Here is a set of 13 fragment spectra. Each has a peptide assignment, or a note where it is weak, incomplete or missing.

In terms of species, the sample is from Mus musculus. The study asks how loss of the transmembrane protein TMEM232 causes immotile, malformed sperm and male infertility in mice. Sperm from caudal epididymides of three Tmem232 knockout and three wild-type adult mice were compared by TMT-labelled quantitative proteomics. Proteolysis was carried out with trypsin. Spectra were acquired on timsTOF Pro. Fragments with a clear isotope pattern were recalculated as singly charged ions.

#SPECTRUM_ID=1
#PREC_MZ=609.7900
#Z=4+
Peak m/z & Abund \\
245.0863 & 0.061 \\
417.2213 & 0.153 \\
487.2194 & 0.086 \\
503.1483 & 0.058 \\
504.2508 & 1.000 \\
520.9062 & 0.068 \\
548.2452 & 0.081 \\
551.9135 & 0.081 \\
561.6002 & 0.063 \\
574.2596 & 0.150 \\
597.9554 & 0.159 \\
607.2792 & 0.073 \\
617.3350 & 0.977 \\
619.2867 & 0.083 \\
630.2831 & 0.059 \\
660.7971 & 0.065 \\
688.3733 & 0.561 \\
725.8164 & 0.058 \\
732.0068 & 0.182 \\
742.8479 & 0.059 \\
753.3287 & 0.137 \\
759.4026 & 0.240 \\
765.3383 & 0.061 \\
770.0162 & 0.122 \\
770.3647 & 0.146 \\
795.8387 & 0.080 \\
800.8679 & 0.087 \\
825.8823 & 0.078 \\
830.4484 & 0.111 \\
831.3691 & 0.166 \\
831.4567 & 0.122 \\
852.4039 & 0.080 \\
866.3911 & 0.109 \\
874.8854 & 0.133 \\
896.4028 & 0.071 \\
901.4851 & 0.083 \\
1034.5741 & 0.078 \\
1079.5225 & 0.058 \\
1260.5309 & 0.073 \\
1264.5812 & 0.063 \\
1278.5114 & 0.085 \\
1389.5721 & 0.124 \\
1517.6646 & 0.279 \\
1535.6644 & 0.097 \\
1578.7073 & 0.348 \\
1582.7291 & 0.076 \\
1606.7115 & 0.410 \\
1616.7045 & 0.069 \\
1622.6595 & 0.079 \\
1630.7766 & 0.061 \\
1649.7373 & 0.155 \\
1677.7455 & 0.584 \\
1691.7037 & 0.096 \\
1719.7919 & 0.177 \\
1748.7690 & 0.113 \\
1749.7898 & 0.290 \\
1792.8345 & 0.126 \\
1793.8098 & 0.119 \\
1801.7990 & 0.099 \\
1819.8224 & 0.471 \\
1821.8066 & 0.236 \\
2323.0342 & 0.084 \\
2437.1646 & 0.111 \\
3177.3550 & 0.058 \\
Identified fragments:
mz,ion
417.22,y_3 +QNR
504.25,y_4 +S
617.34,y_5 +L
688.37,y_6 +A
759.40,y_7 +A
830.45,y_8 +A
901.49,y_9 +A
1630.78,y_16
1278.51,b_11
1535.66,b_14 +VAS
1606.71,b_15 +A
1677.75,b_16 +A
1748.77,b_17 +A
874.89,b_17++
1819.82,b_18 +A
487.22,y_4-NH3
1260.53,b_11-H2O
1517.66,b_14-H2O
866.39,b_17-NH3++
1801.80,b_18-H2O
1578.71,a_15
1649.74,a_16
Putative IDs:
1. KNFESLSEAFSVASAAAALSQNR with a calcium ion in place of two protons (+37.947 Da); the site is not settled: 0.40

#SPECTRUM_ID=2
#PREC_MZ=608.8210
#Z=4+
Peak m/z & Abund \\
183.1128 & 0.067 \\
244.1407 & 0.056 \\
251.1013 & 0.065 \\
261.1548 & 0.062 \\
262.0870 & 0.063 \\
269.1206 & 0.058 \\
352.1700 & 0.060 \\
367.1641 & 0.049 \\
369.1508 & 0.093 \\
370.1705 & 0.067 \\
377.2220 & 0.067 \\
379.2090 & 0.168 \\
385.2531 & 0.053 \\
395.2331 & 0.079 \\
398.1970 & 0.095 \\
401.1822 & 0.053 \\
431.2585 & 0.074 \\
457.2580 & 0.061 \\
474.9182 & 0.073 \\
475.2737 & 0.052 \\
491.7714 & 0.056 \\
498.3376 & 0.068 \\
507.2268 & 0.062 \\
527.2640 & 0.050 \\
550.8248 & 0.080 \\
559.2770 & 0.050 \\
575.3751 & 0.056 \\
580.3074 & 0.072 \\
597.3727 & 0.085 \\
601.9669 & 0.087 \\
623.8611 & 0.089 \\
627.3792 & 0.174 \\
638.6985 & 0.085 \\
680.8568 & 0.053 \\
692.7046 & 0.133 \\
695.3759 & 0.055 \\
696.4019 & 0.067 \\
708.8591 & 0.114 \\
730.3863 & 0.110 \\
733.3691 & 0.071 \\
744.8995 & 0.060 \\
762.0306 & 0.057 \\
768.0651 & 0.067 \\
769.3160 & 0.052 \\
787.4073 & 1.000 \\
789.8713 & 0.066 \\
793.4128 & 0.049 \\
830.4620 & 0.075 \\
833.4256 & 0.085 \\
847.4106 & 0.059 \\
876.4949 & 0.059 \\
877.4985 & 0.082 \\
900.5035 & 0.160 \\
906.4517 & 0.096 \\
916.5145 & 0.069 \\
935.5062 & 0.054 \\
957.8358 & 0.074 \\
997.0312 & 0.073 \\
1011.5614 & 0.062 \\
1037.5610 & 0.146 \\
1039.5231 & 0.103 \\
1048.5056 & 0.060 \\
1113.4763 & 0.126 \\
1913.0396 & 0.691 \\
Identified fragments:
mz,ion
385.25,y_3 +LPR
498.34,y_4 +L
627.38,y_5 +E
787.41,y_6 +C[+57.0215]
900.50,y_7 +L
1037.56,y_8 +H
730.39,y_12++
1913.04,y_16
692.70,y_17+++ +Y
527.26,b_9-NH3++
Putative IDs:
1. LQDYPSLRPPIDHLC[+57.0215]ELLPR: 0.90
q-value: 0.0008; Source protein: NADPH--cytochrome P450 reductase (Por, P37040); Species: Mus musculus; Order not shown by the fragments: L1-D3, P5-R8, P9-D12, L18-R20

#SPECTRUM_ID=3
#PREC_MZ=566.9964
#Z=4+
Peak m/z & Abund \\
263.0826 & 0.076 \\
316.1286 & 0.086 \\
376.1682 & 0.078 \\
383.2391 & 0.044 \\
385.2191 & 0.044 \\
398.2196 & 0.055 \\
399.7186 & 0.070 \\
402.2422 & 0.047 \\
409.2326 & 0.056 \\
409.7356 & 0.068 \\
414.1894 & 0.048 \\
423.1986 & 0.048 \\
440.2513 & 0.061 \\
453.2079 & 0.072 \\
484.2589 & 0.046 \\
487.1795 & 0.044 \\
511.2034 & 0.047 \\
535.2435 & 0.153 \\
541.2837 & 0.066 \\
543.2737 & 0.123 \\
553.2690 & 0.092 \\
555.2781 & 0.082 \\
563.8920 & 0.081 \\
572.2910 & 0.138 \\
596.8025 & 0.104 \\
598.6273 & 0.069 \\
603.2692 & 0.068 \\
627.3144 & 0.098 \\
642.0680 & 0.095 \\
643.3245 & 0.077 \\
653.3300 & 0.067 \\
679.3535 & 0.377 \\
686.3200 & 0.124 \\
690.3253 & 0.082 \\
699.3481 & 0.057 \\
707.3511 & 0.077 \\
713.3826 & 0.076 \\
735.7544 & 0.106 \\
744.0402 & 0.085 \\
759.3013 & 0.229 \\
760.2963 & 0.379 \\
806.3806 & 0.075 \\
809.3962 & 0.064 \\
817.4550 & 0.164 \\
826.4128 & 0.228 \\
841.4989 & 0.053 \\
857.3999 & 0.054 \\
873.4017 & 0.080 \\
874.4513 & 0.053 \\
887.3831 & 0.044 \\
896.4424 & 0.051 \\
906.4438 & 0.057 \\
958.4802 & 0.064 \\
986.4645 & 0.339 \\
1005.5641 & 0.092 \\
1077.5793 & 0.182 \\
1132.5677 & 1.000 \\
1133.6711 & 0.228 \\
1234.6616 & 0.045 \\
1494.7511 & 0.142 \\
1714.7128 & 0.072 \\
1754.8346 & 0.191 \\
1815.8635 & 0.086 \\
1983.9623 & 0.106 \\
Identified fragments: -
Putative IDs: no confident match

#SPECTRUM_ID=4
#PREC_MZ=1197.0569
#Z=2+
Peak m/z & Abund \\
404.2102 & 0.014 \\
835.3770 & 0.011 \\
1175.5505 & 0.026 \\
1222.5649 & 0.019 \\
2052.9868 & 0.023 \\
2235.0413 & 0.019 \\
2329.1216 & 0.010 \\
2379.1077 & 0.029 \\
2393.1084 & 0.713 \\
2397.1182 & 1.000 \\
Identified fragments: -
Putative IDs: unidentified

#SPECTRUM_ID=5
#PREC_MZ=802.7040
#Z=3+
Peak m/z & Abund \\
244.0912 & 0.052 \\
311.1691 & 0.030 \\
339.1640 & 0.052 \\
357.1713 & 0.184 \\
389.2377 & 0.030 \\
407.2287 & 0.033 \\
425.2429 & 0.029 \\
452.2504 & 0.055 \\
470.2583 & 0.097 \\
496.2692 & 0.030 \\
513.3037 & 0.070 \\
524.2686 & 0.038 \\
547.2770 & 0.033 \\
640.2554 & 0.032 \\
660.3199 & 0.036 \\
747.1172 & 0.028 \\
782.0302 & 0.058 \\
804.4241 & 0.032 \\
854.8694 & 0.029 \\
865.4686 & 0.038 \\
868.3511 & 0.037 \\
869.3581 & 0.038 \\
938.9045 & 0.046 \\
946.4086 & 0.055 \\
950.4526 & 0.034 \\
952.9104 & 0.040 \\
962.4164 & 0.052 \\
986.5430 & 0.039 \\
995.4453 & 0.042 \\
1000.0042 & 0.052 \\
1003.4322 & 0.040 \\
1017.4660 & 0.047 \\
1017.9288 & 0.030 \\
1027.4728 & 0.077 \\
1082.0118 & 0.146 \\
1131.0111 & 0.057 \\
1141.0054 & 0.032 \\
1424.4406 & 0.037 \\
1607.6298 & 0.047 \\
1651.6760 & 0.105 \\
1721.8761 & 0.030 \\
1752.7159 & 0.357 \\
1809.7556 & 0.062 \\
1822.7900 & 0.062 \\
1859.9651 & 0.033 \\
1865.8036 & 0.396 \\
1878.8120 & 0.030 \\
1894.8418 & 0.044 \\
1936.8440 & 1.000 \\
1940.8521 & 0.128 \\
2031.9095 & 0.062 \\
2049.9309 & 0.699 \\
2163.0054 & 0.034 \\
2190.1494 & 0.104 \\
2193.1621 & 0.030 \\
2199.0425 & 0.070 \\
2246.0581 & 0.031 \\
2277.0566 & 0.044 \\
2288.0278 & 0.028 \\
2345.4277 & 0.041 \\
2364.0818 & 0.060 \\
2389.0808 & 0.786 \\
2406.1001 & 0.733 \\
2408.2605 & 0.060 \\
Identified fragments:
mz,ion
389.24,y_3 +LEK
1651.68,y_13
1752.72,y_14 +T
1865.80,y_15 +L
1936.84,y_16 +A
2049.93,y_17 +L
2163.01,y_18 +L
1082.01,y_18++
2277.06,y_19 +N
244.09,b_2 +EN
357.17,b_3 +L
470.26,b_4 +L
868.35,y_14-NH3++
2031.91,y_17-H2O
339.16,b_3-H2O
452.25,b_4-H2O
524.27,b_5-NH3
2406.10,p
Putative IDs:
1. ENLLALTTTYYNEGHC[+57.0215]VLEK with a calcium ion in place of two protons (+37.947 Da); the site is not settled: 0.40

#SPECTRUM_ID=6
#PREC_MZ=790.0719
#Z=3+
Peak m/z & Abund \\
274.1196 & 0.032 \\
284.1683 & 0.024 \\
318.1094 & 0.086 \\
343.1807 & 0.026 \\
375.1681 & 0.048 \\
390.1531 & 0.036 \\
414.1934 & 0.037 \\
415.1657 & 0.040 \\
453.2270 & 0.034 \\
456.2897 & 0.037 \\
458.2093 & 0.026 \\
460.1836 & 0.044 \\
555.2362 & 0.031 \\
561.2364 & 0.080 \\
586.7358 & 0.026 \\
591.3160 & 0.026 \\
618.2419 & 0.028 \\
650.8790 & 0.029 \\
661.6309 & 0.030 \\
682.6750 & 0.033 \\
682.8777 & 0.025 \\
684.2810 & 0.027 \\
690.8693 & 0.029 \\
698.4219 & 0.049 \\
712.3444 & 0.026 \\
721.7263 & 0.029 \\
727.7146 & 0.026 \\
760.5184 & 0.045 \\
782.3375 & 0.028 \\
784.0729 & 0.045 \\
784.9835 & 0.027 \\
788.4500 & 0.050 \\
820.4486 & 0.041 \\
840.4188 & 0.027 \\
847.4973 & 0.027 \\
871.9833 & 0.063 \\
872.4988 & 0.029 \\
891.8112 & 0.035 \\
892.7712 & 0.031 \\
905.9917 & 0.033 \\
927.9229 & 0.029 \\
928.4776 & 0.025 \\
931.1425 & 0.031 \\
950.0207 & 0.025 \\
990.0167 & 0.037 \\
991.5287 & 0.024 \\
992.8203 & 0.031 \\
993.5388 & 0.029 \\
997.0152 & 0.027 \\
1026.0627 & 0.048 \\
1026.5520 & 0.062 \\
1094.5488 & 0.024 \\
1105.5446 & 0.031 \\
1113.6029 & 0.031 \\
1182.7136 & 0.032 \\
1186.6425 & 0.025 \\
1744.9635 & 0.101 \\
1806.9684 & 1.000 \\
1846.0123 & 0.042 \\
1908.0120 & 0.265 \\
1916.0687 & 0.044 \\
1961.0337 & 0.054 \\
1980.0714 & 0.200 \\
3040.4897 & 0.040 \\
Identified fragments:
mz,ion
1113.60,y_11
1806.97,y_18
1908.01,y_19 +T
990.02,y_20++ +A
727.71,y_22+++ +MA
318.11,b_3 +GEM
460.18,b_5 +AA
561.24,b_6 +T
1961.03,y_20-H2O
274.12,internal-MAA
375.17,internal-MAAT
Putative IDs:
1. GEMAATPAGFAHLTHLLM[+15.9949]GLAGGK isolated at M+1: 0.60

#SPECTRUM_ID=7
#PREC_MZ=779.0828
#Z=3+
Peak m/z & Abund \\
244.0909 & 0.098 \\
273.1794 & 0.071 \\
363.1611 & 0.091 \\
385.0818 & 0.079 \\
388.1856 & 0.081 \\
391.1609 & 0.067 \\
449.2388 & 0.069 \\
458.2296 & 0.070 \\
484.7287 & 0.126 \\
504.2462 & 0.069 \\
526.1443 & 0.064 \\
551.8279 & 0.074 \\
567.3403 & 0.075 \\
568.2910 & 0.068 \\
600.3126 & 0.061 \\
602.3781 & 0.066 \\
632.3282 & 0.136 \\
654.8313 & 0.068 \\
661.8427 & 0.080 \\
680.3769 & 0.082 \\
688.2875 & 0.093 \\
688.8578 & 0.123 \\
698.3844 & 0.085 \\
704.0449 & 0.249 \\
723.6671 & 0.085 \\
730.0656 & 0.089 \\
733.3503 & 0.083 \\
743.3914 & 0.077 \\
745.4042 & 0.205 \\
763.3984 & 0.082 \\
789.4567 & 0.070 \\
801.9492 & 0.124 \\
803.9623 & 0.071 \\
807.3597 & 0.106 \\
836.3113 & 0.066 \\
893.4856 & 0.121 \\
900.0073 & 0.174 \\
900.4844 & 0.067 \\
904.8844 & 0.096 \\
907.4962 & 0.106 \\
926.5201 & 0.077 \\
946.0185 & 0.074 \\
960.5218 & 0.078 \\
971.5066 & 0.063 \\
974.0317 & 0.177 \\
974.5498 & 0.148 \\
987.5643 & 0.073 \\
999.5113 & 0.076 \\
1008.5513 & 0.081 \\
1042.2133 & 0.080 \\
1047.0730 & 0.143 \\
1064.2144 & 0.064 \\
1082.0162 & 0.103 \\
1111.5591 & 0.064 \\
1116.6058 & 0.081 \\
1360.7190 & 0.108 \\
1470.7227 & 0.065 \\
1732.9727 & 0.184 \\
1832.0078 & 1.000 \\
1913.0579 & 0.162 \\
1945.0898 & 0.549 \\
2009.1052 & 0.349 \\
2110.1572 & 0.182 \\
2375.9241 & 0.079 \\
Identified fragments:
mz,ion
680.38,y_6
632.33,y_12++
688.86,y_13++ +L
745.40,y_14++ +L
801.95,y_15++ +I
1832.01,y_17 +TQ
1945.09,y_18 +I
244.09,b_3 +GAN[+0.9840]
391.16,b_4 +F
504.25,b_5 +I
733.35,b_7 +TQ
907.50,y_17-H2O++
926.52,b_18-H2O++
Putative IDs:
1. GAN[+0.9840]FITQILLRPGASDLTGSFR: 0.80

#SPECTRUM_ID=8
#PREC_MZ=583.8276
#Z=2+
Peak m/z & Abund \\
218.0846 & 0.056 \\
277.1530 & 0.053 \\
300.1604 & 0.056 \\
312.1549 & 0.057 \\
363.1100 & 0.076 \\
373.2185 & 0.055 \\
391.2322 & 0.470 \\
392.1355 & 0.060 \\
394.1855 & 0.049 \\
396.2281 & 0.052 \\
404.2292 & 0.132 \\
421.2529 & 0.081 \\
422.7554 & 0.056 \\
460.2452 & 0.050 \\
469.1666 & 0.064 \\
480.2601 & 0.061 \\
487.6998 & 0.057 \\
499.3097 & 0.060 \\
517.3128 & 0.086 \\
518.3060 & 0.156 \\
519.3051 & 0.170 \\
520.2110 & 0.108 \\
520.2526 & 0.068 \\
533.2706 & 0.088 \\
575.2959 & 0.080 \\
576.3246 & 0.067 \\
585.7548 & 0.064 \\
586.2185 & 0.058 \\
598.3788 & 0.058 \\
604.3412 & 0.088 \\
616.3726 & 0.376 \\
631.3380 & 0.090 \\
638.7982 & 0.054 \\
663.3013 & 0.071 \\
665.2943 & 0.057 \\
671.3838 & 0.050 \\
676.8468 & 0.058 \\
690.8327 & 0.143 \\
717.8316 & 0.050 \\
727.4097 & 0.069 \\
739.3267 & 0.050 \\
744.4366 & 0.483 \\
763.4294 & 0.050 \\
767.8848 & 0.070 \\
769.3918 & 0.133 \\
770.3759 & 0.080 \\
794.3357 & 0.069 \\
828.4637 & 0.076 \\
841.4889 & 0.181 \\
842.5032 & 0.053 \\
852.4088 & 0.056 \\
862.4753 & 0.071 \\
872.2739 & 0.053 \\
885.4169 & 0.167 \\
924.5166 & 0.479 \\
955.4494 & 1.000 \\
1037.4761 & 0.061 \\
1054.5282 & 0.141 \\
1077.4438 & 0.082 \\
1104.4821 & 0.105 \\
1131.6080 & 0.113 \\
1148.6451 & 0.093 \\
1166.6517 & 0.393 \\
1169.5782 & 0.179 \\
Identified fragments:
mz,ion
404.23,y_4
517.31,y_5 +I
616.37,y_6 +V
744.44,y_7 +Q
841.49,y_8 +P
421.25,y_8++
924.52,y_9 +T[-18.0106]
519.31,y_10++ +L
763.43,b_7
598.38,y_6-H2O
727.41,y_7-NH3
533.27,b_5-H2O
1166.65,p
Putative IDs:
1. ELT[-18.0106]PQVISAAR: 0.85
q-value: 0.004; Source protein: Vinculin (Vcl, Q64727); Species: Mus musculus; Order not shown by the fragments: S8-R11

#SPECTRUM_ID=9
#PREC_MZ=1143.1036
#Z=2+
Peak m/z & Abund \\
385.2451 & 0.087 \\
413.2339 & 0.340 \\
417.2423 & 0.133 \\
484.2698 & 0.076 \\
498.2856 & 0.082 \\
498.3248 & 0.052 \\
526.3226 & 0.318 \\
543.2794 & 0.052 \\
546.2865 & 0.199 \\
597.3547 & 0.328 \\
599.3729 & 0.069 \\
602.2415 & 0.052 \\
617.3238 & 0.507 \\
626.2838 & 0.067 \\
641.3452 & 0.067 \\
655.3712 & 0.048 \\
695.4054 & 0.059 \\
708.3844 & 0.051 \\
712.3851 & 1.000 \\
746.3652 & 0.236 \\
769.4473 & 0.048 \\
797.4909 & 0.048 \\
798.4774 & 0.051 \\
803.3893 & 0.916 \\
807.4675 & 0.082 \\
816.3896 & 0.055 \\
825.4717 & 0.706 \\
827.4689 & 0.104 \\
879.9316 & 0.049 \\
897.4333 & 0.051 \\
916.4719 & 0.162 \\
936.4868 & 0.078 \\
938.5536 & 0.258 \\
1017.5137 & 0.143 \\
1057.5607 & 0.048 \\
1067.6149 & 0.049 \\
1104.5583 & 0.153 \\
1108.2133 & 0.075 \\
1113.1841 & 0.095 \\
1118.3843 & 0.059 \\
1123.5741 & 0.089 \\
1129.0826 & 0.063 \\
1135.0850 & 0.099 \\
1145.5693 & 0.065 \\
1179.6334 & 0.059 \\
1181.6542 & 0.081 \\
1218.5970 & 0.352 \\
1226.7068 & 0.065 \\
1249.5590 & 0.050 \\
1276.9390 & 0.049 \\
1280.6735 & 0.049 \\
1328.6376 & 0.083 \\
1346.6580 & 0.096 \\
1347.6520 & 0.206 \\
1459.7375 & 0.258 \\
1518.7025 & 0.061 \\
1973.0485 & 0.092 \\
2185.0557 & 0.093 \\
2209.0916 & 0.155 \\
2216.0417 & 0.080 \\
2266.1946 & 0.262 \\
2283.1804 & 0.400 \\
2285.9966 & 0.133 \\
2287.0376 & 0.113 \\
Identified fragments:
mz,ion
417.24,y_3 +IER
546.29,y_4 +E
617.32,y_5 +A
746.37,y_6 +E
803.39,y_7 +G
916.47,y_8 +L
1017.51,y_9 +T
1104.56,y_10 +S
1218.60,y_11 +N
1346.66,y_12 +Q
1459.74,y_13 +I
879.93,y_16++ +ADI
936.49,y_17++ +L
1057.56,y_19++ +EI
413.23,b_4
526.32,b_5 +L
597.35,b_6 +A
712.39,b_7 +D
825.47,b_8 +I
938.55,b_9 +I
1328.64,y_12-H2O
807.47,b_8-H2O
385.25,a_4
498.32,a_5
1347.65,y_12 13C
Putative IDs:
1. AVEILADIIQNSTLGEAEIER isolated at M+1: 0.90
Source protein: Mitochondrial-processing peptidase subunit beta (Pmpcb, Q9CXT8); Species: Mus musculus; Order not shown by the fragments: A1-V2, E3-I4, I19-R21

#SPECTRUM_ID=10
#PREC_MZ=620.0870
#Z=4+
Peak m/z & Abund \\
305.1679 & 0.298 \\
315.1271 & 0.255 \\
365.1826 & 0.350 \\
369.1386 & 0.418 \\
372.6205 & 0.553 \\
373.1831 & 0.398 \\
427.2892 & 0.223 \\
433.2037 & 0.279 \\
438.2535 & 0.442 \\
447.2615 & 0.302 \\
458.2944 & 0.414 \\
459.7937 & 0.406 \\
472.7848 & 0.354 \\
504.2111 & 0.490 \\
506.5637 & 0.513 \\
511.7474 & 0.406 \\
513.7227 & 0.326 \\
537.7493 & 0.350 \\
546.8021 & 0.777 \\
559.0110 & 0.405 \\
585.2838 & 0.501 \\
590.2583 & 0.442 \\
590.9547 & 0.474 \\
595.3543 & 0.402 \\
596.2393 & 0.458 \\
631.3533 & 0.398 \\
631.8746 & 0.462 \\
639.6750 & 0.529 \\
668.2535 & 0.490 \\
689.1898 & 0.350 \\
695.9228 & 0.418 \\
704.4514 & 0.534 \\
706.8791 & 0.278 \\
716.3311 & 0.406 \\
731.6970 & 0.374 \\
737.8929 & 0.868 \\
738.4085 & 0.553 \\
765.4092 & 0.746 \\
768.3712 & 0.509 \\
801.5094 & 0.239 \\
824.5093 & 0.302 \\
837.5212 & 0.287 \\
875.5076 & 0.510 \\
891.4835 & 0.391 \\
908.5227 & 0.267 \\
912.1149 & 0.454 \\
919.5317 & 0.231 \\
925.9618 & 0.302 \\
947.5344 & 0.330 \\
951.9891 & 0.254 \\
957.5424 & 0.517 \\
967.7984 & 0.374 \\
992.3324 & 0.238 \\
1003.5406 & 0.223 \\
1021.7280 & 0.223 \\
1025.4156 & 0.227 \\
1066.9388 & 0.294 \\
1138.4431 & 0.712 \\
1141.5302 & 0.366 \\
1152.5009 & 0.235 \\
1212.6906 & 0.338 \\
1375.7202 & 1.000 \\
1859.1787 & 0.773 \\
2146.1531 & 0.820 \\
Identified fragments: -
Putative IDs: unidentified

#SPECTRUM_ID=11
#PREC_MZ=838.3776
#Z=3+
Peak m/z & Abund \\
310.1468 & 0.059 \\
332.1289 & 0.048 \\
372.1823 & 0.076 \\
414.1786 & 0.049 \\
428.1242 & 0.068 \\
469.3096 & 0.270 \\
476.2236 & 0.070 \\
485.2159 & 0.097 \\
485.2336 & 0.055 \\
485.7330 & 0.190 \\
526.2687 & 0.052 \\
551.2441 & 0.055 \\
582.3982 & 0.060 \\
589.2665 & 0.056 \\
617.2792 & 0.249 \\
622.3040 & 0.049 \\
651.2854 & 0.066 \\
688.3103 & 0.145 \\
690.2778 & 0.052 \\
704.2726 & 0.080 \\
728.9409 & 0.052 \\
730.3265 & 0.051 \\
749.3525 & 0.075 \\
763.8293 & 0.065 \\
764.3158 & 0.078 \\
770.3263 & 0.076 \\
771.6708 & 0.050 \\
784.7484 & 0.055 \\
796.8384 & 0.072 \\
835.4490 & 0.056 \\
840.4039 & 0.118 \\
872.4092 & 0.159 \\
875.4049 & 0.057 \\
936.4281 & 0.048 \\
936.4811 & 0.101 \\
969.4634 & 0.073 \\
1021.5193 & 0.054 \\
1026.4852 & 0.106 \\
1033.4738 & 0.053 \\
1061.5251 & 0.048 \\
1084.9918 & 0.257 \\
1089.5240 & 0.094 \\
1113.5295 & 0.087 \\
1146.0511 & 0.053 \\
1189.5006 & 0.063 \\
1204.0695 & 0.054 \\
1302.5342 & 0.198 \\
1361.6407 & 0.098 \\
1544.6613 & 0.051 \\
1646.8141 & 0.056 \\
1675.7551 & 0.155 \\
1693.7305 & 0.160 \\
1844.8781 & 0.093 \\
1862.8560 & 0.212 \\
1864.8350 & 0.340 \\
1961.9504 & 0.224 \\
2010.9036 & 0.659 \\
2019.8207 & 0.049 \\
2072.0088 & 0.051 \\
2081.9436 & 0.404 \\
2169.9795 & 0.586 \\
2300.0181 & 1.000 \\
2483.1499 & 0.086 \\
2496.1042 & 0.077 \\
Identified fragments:
mz,ion
617.28,y_5
872.41,y_8 +PSA
969.46,y_9 +P
485.23,y_9++
1026.49,y_10 +G
1113.53,y_11 +S
796.84,y_15++
1693.73,y_16 +T
2010.90,y_19 +FGL
2081.94,y_20 +A
1084.99,y_21++ +S
2300.02,y_22 +M
1544.66,b_15
476.22,y_9-H2O++
414.18,b_4-H2O
485.22,b_5-H2O
Putative IDs:
1. NVMSAFGLTDDQVSGPPSAPTEDR, carrying a sodium ion in place of a proton (+21.982 Da) at an undetermined site: 0.40

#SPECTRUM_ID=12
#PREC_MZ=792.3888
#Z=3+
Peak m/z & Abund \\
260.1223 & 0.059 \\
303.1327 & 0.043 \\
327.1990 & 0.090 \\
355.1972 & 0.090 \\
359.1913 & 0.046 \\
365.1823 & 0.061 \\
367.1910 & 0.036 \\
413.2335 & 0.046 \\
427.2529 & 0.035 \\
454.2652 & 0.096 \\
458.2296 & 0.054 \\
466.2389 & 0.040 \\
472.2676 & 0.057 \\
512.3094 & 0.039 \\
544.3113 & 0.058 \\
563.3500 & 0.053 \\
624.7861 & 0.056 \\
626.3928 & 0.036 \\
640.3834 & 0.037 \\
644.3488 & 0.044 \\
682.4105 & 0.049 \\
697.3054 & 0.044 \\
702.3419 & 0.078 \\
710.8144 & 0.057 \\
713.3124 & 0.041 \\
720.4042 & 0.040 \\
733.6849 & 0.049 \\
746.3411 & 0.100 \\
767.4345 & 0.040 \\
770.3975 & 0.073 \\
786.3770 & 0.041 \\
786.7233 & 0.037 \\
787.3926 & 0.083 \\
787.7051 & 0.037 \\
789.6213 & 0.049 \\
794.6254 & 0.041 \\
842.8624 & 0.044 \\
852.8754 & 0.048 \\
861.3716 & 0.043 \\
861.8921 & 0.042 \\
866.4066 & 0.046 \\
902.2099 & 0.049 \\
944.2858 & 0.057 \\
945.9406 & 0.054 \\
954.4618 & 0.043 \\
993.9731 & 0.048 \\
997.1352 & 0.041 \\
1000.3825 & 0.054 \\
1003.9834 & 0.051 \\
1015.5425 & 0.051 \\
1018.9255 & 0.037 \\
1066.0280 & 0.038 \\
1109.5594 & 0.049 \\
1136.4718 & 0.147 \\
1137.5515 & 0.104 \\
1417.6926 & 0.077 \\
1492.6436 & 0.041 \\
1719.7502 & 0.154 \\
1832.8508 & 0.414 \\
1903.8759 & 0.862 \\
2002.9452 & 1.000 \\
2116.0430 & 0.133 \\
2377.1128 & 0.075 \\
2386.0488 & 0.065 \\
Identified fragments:
mz,ion
1136.47,y_11
710.81,y_13++ +HF
746.34,y_14++ +A
1719.75,y_16 +EV
1832.85,y_17 +L
1903.88,y_18 +A
2002.95,y_19 +V
2116.04,y_20 +I
1137.55,y_22++ +GT
260.12,b_3 +TGT
472.27,b_5 +IV
355.20,b_4-H2O
454.27,b_5-H2O
767.43,b_8-H2O
786.38,p-H2O+++
786.72,p-NH3+++
Putative IDs:
1. TGTIVALEVAHFSN[+0.9840]GGNSEDLSR: 0.60
2. TGTIVALEVAHFSNGGN[+0.9840]SEDLSR: 0.10

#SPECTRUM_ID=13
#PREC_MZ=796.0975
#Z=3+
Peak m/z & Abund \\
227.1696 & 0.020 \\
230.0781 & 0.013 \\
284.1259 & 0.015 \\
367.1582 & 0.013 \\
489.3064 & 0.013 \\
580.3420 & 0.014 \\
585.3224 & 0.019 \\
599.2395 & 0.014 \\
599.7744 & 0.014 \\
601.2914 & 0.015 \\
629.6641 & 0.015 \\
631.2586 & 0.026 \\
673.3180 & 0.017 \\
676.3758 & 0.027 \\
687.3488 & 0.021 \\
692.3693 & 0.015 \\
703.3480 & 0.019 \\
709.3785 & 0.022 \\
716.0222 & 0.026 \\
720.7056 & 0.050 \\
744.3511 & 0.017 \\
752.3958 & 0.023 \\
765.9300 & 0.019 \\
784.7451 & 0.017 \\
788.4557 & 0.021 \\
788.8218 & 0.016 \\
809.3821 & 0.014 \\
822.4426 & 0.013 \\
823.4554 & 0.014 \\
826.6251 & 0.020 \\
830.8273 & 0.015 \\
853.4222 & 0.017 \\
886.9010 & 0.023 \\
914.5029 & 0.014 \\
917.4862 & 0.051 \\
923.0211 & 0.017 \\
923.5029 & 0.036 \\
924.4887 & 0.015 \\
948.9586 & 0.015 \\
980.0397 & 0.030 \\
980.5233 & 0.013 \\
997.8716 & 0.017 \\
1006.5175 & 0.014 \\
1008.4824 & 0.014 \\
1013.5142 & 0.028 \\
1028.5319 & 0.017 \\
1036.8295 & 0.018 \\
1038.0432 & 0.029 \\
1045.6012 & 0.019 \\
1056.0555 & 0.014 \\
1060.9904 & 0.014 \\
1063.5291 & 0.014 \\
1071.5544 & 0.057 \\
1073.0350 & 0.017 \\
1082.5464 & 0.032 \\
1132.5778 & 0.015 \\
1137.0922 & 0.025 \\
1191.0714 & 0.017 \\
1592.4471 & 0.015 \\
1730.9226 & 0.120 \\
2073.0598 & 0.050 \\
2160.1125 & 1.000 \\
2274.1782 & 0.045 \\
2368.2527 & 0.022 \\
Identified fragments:
mz,ion
489.31,y_4
788.46,y_7 +IDA
917.49,y_8 +E
1045.60,y_9 +K
822.44,y_14++
1730.92,y_15 +S
2073.06,y_18 +N[+0.9840]NL
2160.11,y_19 +S
720.71,y_19+++
1137.09,y_20++ +I
1028.53,y_18-NH3++
1071.55,y_19-H2O++
1082.55,b_10-NH3
230.08,internal-N[+0.9840]N
Putative IDs:
1. IISN[+0.9840]NLSNIEELKEIDADVKK: 0.45
2. IISNN[+0.9840]LSNIEELKEIDADVKK: 0.25
3. IISNNLSNIEELKEIDADVKK isolated at M+1: 0.15
Source protein: Pyruvate dehydrogenase E1 component subunit alpha, testis-specific form, mitochondrial (Pdha2, P35487); Species: Mus musculus